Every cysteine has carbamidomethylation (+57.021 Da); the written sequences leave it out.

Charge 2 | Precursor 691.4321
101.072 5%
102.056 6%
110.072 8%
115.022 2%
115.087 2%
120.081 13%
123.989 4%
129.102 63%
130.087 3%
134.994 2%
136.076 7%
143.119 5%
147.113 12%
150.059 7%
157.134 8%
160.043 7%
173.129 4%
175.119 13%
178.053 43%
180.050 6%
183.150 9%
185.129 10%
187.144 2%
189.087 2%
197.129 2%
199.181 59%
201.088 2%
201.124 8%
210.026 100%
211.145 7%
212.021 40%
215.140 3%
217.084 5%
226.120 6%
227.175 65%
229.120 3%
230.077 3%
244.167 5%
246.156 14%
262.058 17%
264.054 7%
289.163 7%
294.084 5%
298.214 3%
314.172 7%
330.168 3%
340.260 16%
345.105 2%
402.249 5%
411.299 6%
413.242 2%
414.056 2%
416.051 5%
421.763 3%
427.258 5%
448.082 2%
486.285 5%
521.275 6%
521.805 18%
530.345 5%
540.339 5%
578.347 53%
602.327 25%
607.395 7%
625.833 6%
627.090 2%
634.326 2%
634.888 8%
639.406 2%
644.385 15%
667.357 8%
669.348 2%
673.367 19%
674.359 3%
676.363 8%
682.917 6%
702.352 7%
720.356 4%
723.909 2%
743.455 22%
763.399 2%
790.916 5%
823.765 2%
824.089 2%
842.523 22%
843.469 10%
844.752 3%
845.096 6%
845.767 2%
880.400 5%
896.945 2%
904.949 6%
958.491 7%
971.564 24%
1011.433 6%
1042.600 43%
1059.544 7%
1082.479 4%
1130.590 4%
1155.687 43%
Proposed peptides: {"IIIAEVVNKINR": "firm"}
Modified residues: none
Chemical formula: C62H112N18O17
Intensity explained: 45%
Protein: Unconventional myosin-Ib (MYO1B, O43795)
Order not shown by the fragments: none
Peak labels:
175.119  y1
289.163  y2
402.249  y3
530.345  y4
644.385  y5
743.455  y6
842.523  y7
421.763  y7 2+
971.564  y8
486.285  y8 2+
1042.600  y9
521.805  y9 2+
1155.687  y10
578.347  y10 2+
634.888  y11 2+
227.175  b2
340.260  b3
411.299  b4
540.339  b5
639.406  b6
199.181  a2
682.917  parent-NH3 2+
157.134  internal IA-CO
185.129  internal IA
201.088  internal AE
201.124  internal EV-CO
229.120  internal EV
298.214  internal IIA
314.172  internal IAE
413.242  internal IAEV
427.258  internal IIAE
102.056  imm(E)

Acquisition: Sample organism: Homo sapiens. Recorded for this sample: strain: HUVEC; material: endothelial cell lysate immunoprecipitate; treatment: untreated; time: 0 min; method: nanoLC-MS/MS Q Exactive, label-free DDA. Enzyme: trypsin. How were the ions fragmented? By HCD.